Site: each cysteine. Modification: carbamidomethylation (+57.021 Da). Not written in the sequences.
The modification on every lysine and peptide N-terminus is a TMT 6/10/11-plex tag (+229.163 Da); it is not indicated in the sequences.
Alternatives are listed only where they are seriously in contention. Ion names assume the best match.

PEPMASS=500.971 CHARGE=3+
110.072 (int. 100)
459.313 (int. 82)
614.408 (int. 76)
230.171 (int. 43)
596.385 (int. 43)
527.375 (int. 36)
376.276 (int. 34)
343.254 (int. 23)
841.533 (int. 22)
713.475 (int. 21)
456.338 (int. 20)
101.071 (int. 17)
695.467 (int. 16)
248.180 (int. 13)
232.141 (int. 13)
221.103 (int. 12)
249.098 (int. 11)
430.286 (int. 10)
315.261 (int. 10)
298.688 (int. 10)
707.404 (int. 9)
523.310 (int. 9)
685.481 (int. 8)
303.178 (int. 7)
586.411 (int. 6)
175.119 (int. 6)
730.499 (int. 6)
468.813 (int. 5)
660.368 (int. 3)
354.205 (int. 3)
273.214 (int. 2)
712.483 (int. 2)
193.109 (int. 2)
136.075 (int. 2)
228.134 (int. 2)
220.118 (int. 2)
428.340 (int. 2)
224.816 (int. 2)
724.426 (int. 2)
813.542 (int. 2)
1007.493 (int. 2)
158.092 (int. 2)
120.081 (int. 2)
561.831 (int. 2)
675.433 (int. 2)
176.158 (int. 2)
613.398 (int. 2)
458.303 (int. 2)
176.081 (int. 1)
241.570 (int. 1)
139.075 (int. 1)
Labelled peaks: 376.28 y1 +K, 523.31 y2 +M[Oxidation], 660.37 y3 +H, 343.25 b1 +I, 456.34 b2 +L, 527.38 b3 +A, 614.41 b4 +S, 713.48 b5 +V, 841.53 b6 +Q, 459.31 y2-64, 724.43 y4-64, 695.47 b5-18, 315.26 a1, 428.34 a2, 586.41 a4, 685.48 a5, 813.54 a6, 228.13 int VQ, 101.07 Q immonium, 110.07 H immonium, 230.17 intact tag
Putative peptide: ILASVQHM[Oxidation]K (99%)
Calculated mass: 1499.8900 Da
Bond coverage: 8 of 8
Species: Homo sapiens
Measured neutral mass: 1499.891 Da
Order not fixed by the main ion series: none

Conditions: The sample derives from Homo sapiens. Kinobeads competition pull-down with PARP inhibitors (olaparib, talazoparib, niraparib) in a lysate mix of human cell lines and placenta, in a 9-point dose-response with TMT quantification. The aim is to find kinase off-targets of each inhibitor. Sample details: material: lysate mix of HEK293, K-562, HepG2 cells and placenta; method: kinobeads pull-down, TMT labelled. Proteins were cut into peptides with trypsin.